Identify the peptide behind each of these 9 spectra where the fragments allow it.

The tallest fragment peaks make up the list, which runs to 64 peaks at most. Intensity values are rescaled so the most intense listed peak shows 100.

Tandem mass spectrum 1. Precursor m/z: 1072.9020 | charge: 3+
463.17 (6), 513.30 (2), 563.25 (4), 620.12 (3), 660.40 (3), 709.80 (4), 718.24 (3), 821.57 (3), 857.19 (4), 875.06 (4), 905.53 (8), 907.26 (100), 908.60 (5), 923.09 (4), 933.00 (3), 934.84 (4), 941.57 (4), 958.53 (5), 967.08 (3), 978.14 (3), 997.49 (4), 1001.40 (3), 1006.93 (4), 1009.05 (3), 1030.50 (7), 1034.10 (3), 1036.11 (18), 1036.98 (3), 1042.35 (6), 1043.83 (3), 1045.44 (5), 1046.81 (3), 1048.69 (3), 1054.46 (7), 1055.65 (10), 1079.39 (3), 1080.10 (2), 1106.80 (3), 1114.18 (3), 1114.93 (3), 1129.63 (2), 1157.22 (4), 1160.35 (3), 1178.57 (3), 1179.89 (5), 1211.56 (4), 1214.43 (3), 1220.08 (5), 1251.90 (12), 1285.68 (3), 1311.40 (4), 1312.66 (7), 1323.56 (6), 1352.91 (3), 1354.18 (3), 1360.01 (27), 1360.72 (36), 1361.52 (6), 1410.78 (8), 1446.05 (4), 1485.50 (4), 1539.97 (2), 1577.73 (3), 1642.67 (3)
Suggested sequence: EPVATPPPAEAPPPPQ(deam)PEPAPKDPPVVPPATK 65% / EPVATPPPAEAPPPPQPEPAPKDPPVVPPATK selected as M+1 10%
Deamidation and a 13C precursor both add about 1 Da.
Explained peaks, taking the likeliest candidate: y5 at 513.30, y9 at 905.53, y27+++ at 907.26, b27++ at 1352.91, y27++ at 1360.01, y28++ at 1410.78, b30++ at 1485.50, b16 at 1577.73

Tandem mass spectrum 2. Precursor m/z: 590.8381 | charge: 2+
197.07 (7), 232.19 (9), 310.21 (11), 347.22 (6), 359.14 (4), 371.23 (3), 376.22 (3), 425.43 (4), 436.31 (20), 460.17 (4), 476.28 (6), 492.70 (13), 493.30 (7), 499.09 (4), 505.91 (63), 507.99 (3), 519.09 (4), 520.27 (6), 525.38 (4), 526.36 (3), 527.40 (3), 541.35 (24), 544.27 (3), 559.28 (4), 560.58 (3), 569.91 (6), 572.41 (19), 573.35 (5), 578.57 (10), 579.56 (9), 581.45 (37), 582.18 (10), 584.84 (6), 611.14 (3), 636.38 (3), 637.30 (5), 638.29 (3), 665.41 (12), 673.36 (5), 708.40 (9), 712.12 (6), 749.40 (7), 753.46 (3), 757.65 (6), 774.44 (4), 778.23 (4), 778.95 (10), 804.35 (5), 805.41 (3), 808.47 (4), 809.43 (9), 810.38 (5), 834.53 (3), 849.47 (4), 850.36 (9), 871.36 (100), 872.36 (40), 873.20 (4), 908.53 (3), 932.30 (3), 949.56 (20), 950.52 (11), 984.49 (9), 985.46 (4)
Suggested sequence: VPIPTNVLN(deam)GR 99%
Error: +0.4 ppm | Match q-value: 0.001
Explained peaks: b2 at 197.07, y2 at 232.19, b3 at 310.21, y3 at 347.22, y8++ at 436.31, y4 at 460.17, y9++ at 492.70, y10++ at 541.35, y5 at 559.28, precursor-H2O++ at 581.45, y6 at 673.36, y7 at 774.44, b8 at 834.53, y8 at 871.36, y8 iso1 at 872.36, b9 at 949.56, b9 iso1 at 950.52, y9 at 984.49, y9 iso1 at 985.46

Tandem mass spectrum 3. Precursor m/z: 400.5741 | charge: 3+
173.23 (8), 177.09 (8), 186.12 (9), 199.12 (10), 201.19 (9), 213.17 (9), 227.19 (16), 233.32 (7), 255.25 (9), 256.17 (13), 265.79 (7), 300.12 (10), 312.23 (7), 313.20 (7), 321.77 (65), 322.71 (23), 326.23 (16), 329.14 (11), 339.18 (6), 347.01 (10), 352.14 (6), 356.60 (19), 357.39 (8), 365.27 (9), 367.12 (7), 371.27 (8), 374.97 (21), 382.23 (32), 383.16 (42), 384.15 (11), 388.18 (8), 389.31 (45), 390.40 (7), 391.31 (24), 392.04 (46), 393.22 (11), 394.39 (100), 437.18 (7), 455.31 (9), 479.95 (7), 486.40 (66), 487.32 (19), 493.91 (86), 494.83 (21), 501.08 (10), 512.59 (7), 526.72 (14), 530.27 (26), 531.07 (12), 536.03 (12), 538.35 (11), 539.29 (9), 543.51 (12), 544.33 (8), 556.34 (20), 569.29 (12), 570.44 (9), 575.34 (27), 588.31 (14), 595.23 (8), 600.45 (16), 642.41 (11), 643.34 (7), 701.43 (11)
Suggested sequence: RGLAGTLFVHK selected as M+1 95%
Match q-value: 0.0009
Explained peaks: a2 at 186.12, y4++ at 265.79, y3 at 383.16, y3 iso1 at 384.15, precursor-H2O+++ at 394.39, b5 at 455.31, b10++ at 526.72, y4 at 530.27, b6 at 556.34

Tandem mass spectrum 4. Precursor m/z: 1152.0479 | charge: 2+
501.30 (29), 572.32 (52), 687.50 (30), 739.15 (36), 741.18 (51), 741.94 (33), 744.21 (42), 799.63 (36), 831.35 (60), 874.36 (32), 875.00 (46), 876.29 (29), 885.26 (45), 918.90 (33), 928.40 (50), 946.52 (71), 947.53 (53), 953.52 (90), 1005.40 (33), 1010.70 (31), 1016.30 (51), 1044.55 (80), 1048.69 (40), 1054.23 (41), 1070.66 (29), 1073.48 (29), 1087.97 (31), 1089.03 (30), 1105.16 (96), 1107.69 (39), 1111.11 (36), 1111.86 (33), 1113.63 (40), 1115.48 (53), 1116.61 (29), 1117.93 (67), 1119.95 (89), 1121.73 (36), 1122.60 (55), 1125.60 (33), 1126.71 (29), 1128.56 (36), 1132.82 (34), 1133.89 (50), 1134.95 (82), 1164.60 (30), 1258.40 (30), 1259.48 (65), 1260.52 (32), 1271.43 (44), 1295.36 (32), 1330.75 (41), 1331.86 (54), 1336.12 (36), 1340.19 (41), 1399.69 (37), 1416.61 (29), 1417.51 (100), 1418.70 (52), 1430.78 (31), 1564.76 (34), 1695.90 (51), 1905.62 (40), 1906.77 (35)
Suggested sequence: LGINPIMM(ox)SAGELESGN(deam)AGEPAK 90% / LGINPIM(ox)MSAGELESGN(deam)AGEPAK 10%
Too few site-determining ions to place the modification firmly.
Error: -0.4 ppm | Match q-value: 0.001
Explained peaks, taking the likeliest candidate: y5 at 501.30, y6 at 572.32, y7 at 687.50, y8 at 744.21, y9 at 831.35, y19++ at 953.52, y20++ at 1010.70, b10 at 1044.55, y11 at 1073.48, y13 at 1259.48, y13 iso1 at 1260.52, y14 at 1330.75, y15 at 1417.51, y15 iso1 at 1418.70, y16 at 1564.76, y17 at 1695.90, y19 at 1905.62, y19 iso1 at 1906.77

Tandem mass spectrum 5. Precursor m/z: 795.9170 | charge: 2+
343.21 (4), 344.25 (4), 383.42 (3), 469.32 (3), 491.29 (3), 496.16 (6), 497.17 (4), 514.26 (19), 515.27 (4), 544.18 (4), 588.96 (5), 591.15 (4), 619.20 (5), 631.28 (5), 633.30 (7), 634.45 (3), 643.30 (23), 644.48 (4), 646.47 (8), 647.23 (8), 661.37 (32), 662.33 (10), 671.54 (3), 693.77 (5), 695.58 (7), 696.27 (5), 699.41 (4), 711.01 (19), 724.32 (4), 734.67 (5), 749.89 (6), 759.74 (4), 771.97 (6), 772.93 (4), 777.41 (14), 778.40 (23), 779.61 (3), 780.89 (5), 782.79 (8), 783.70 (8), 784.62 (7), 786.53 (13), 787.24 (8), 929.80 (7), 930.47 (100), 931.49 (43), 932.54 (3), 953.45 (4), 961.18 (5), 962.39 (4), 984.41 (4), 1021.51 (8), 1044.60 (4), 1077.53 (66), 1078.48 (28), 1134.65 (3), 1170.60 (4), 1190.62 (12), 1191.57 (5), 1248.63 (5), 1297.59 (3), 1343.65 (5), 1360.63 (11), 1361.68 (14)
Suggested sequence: AVTELFPTLEDEVK 90%
Error: +0.4 ppm | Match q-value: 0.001 | Cleavage: one end was not made by the enzyme
Explained peaks: b5 at 514.26, b5 iso1 at 515.27, y5 at 619.20, a6 at 633.30, b6-H2O at 643.30, b6-H2O iso1 at 644.48, b6 at 661.37, b6 iso1 at 662.33, y12++ at 711.01, precursor-H2O++ at 787.24, y8 at 930.47, y8 iso1 at 931.49, y9 at 1077.53, y9 iso1 at 1078.48, y10 at 1190.62, y10 iso1 at 1191.57

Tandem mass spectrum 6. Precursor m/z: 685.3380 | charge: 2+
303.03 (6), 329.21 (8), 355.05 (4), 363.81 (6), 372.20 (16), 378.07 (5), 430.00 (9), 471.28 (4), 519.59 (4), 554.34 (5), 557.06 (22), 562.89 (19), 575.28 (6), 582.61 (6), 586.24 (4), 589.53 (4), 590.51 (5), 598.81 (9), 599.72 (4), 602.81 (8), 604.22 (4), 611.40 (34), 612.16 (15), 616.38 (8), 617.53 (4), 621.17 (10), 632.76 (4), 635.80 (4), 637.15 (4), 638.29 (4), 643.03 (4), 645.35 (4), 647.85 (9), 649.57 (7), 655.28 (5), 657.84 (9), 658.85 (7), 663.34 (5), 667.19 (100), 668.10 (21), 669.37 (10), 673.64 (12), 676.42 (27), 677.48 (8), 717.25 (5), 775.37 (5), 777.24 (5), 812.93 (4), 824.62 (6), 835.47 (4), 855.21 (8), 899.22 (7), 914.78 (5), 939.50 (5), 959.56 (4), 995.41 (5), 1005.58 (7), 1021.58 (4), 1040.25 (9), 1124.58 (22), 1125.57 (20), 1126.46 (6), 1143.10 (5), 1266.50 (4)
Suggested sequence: FPPQQQEGQPGR selected as M+1 98%
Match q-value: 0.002
Explained peaks: y3 at 329.21, y10++ at 562.89, y11++ at 611.40, y6 at 643.03, b7 at 855.21, y8 at 899.22, b9 at 1040.25, y10 at 1124.58

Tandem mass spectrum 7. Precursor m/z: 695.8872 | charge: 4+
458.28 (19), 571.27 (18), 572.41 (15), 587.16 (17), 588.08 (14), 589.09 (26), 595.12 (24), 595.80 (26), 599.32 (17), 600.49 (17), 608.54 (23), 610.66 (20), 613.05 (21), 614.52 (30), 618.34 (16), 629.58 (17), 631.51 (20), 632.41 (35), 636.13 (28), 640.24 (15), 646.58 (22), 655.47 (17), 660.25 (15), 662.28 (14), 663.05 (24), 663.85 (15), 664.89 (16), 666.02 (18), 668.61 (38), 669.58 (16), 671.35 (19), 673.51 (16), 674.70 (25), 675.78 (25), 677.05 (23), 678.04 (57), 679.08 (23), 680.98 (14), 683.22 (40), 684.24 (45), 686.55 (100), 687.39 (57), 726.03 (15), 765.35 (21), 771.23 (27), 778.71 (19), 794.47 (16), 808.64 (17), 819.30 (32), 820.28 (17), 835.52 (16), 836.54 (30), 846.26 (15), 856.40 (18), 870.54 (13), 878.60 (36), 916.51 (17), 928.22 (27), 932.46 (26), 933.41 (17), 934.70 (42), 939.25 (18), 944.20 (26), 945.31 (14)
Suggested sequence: SGIVKPLVVSEDDGIRPDTTLEVLAR selected as M+1 98%
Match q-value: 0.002
Explained peaks: y4 at 458.28, y14++ at 778.71, b8 at 794.47, y17++ at 944.20

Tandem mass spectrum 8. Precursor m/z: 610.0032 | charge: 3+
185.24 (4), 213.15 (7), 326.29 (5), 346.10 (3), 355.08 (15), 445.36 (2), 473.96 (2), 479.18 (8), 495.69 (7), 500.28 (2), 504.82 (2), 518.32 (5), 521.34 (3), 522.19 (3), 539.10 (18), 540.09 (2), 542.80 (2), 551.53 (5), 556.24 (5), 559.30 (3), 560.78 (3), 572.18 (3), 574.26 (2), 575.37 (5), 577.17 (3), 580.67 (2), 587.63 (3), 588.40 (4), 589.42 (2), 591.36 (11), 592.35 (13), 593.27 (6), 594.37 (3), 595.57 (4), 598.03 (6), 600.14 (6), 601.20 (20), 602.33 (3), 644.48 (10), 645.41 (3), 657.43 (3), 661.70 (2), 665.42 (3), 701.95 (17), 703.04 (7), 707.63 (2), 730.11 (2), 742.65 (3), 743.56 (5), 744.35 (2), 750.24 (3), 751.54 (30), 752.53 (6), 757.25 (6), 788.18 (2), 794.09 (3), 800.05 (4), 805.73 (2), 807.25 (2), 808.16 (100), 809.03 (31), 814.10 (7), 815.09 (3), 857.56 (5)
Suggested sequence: IVIVDWPGFGLSDRPR selected as M+1 99%
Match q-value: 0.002
Explained peaks: a2 at 185.24, b2 at 213.15, b3 at 326.29, y14+++ at 539.10, y11++ at 644.48, y12++ at 701.95, y6 at 743.56, y13++ at 751.54, y14++ at 808.16

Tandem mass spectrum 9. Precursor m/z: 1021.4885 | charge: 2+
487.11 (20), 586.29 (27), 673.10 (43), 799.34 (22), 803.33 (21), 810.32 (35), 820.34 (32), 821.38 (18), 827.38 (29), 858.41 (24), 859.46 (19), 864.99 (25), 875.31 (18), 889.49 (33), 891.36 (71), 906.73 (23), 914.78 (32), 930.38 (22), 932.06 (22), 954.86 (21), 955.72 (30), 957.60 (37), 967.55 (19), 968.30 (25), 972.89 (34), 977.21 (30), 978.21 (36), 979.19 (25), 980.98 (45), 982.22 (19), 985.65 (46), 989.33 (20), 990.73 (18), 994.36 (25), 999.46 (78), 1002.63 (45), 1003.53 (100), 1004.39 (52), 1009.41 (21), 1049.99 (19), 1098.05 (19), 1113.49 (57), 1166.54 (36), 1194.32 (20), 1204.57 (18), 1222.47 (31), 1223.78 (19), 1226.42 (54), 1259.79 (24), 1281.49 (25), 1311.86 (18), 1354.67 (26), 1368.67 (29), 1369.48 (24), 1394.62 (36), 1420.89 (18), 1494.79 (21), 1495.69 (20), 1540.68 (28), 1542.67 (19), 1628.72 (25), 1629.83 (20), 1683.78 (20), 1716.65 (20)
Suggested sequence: DPISSFNNFQAFSVENPK selected as M+1 99%
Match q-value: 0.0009
Explained peaks: y4 at 487.11, y5 at 586.29, y6 at 673.10, y7-NH3 at 803.33, y7 at 820.34, y7 iso1 at 821.38, b8-NH3 or y15++ at 858.41, b8 at 875.31, y8 at 891.36, y16++ at 914.78, a9 at 994.36, y10 at 1166.54, b11-NH3 at 1204.57, b12 at 1368.67, b12 iso1 at 1369.48, y12 at 1394.62, y14 at 1628.72, y14 iso1 at 1629.83, b15 at 1683.78

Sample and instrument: The sample originates from Ceratopteris richardii. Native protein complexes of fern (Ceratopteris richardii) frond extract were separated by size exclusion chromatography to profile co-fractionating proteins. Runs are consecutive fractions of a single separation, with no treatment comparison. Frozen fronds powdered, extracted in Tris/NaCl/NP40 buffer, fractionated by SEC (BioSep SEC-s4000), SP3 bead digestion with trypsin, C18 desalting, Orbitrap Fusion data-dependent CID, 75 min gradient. Protease: trypsin. Spectra from Orbitrap Fusion. Low-resolution MS/MS; allow 0.5 m/z on fragment masses.